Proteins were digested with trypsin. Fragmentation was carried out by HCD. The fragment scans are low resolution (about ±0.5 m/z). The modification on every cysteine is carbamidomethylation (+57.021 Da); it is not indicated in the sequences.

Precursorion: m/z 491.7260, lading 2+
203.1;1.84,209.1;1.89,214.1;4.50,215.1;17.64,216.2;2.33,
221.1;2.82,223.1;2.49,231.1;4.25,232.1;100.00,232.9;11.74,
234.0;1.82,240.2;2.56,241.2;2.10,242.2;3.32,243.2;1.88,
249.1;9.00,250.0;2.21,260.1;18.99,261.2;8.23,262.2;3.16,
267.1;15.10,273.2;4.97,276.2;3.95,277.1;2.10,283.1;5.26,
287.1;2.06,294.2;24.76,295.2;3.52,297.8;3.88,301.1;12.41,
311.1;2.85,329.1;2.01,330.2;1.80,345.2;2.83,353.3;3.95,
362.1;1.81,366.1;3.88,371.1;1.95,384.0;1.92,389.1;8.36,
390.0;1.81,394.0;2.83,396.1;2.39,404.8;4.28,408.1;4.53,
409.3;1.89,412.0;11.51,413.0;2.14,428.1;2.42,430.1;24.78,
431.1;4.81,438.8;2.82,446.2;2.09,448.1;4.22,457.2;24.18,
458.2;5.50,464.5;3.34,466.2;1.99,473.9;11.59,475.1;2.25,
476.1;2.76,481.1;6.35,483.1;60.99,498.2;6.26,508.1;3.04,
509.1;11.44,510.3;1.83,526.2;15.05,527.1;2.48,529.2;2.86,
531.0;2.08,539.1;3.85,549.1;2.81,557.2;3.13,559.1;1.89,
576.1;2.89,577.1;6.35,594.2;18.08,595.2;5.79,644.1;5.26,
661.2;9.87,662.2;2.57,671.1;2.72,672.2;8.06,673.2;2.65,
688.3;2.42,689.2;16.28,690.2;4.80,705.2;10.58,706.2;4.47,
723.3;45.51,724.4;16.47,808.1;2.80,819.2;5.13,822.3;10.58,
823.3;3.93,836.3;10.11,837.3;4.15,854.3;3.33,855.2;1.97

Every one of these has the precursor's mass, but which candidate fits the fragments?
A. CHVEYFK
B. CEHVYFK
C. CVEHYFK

Option C. Counting the matched b and y ions gives 9 for A, 8 for B and 14 for C.

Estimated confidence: 0.99
Fragment matches: 232.1 a2; 483.1 p-H2O²⁺; 723.3 y5; 294.2 y2; 457.2 y3; 260.1 b2; 594.2 y4; 724.4 y5 iso1; 689.2 b5; 526.2 b4; 822.3 y6; 836.3 b6; 661.2 a5; 389.1 b3; 595.2 y4 iso1; 458.2 y3 iso1; 690.2 b5 iso1; 837.3 b6 iso1; 823.3 y6 iso1; 508.1 b4-H2O; 527.1 b4 iso1; 390.0 b3 iso1